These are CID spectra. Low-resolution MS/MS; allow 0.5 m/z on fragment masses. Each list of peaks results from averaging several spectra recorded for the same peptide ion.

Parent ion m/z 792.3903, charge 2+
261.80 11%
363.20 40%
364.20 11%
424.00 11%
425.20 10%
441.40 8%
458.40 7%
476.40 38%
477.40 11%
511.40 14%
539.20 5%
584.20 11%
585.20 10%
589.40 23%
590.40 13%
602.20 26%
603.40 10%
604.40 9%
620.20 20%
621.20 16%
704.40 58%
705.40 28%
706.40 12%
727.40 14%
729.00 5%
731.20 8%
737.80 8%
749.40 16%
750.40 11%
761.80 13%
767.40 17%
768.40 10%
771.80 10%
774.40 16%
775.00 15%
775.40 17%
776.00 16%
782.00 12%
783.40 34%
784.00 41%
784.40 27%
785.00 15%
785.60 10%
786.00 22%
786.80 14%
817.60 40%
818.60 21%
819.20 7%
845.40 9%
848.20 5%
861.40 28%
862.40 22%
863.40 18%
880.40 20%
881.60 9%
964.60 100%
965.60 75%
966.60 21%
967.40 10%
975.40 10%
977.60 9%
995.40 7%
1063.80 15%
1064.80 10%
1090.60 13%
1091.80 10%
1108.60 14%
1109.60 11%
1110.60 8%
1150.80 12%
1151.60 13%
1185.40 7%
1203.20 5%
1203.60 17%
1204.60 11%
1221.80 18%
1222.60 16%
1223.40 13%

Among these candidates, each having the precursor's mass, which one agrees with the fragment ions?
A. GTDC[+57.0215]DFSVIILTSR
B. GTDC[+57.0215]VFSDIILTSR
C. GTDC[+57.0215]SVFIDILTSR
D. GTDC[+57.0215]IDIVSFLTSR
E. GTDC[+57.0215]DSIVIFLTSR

Selected: C, GTDC[+57.0215]SVFIDILTSR.

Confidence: firm, 99%
Fragment assignments: 964.60 = y8; 965.60 = y8 iso1; 704.40 = y6; 363.20 = y3; 817.60 = y7; 476.40 = y4; 783.40 = precursor-H2O²⁺; 705.40 = y6 iso1; 602.20 = b6-H2O; 589.40 = y5; 818.60 = y7 iso1; 880.40 = b8; 620.20 = b6; 1203.60 = b11-H2O; 767.40 = b7; 749.40 = b7-H2O; 1063.80 = y9; 1108.60 = b10; 1090.60 = b10-H2O; 1150.80 = y10; 477.40 = y4 iso1; 1109.60 = b10 iso1; 364.20 = y3 iso1; 1204.60 = b11-H2O iso1; 768.40 = b7 iso1; 1064.80 = y9 iso1; 881.60 = b8 iso1; 995.40 = b9; 458.40 = y4-H2O